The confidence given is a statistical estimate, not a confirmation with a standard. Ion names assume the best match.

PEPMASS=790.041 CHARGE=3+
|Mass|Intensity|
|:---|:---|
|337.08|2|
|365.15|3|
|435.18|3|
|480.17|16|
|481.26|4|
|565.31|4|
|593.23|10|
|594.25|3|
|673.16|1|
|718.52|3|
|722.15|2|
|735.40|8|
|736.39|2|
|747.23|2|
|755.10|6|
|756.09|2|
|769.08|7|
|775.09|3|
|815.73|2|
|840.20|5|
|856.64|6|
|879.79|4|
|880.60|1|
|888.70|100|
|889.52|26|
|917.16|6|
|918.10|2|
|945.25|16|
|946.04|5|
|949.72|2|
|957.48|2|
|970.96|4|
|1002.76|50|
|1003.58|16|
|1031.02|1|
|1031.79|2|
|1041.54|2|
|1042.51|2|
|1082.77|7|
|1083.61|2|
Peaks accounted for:
- 735.40: y7
- 755.10: y13^2
- 840.20: y15^2 +GI
- 888.70: y16^2 +P
- 1002.76: y18^2 +DL
- 1082.77: y19^2 +C(+57.02)
- 365.15: b2 +(+57.02)-FC(+57.02)
- 593.23: b4 +DL
- 480.17: b3 or y4
- 945.25: y17^2 or b16^2
- 594.25: b4 iso1
- 736.39: y7 iso1
Match: (+57.02)-FC(+57.02)DLPGIM(+15.99)QHFTIPASAFDK
Reliability: medium
Competing matches: none found
Observed mass: 2367.101 Da

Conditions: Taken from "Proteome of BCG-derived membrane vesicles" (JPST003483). Organism: Mycobacterium tuberculosis variant bovis BCG. Experimental condition: strain: BCG; material: membrane vesicles; extract: SDS-PAGE in-gel tryptic digest. Protein cleavage by trypsin. Instrument used: LTQ Orbitrap Velos Pro. Expect fragment mass errors of up to 0.5 m/z.